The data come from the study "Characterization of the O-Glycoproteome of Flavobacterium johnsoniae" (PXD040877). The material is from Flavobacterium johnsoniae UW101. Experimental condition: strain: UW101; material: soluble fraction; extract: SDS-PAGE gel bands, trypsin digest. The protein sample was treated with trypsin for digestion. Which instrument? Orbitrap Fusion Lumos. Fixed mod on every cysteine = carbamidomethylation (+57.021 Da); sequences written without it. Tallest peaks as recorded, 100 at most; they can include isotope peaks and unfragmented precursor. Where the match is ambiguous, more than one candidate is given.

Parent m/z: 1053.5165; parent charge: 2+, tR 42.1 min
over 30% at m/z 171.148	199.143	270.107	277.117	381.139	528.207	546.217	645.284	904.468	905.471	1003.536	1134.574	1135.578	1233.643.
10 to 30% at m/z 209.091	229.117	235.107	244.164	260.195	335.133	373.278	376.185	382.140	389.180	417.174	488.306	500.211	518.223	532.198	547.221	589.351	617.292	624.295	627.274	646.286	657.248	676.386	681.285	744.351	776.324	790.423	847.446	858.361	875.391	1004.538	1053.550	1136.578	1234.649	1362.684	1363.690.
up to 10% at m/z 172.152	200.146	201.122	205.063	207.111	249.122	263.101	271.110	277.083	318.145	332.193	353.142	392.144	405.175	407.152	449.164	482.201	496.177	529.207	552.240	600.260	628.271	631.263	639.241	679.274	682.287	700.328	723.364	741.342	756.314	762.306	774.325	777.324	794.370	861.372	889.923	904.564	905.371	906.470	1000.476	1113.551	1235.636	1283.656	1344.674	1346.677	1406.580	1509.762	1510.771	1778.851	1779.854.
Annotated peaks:
  171.148 a2
  172.152 a2 M+1
  199.143 b2
  200.146 b2 M+1
  260.195 y2
  270.107 internal PGD
  271.110 internal PGD M+1
  373.278 y3
  376.185 internal FEV
  392.144 internal DFE
  417.174 internal PGDF
  449.164 internal GDFE
  488.306 y4
  546.217 internal PGDFE
  547.221 internal PGDFE M+1
  589.351 y5
  645.284 internal PGDFEV
  646.286 internal PGDFEV M+1
  676.386 y6
  744.351 b7
  790.423 y7
  847.446 y8
  889.923 y17 2+
  904.468 y9
  905.471 y9 M+1
  906.470 y9 M+2
  1003.536 y10
  1004.538 y10 M+1
  1134.574 y11
  1135.578 y11 M+1
  1136.578 y11 M+2
  1233.643 y12
  1234.649 y12 M+1
  1344.674 y13-H2O
  1362.684 y13
  1363.690 y13 M+1
  1509.762 y14
  1510.771 y14 M+1
  1778.851 y17
  1779.854 y17 M+1
Best candidate: VVEPGDFEVMVGGNSTDLLK
How sure: high
Runners-up: none in contention
PTMs: none
Molecular formula: C92H148N22O32S
Theoretical neutral mass: 2105.0351 Da
Explained intensity: 59%
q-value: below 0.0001
Protein: Candidate beta-glycosidase Glycoside hydrolase family 3 (Fjoh_2042, A5FI94)
Protein positions: 860-879
Precursor neutral mass: 2105.018 Da
Looks chimeric with: SFGEM[Oxidation]GSLGIINYVYENAK, charge 2, m/z 1054.50; its peaks: b2 235.107, y3 332.193, y5 624.295, y6 723.364, y9 1113.551, y11 1283.656